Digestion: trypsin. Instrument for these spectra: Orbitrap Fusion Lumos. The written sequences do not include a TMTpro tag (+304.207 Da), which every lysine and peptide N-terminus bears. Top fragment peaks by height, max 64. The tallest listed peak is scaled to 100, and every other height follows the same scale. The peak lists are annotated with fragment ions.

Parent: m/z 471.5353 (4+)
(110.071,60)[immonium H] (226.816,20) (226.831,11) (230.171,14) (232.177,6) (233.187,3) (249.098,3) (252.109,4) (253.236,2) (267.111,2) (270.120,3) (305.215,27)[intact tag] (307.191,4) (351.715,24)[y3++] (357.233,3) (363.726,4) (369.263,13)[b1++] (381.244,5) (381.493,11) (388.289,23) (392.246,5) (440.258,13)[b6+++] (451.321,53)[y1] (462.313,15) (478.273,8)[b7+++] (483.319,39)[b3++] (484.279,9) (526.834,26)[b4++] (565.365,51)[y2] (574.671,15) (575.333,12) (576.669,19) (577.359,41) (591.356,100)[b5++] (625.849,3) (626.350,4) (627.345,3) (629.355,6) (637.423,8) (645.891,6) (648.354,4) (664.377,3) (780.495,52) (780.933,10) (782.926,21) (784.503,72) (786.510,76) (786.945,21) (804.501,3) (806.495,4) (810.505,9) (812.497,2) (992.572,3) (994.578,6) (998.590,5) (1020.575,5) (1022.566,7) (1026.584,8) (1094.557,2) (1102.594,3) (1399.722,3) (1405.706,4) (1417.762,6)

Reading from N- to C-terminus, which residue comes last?
The residue is lysine (K).

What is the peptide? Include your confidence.
KLDSEHNK
Chance of being right: 0.99
Could also be: nothing close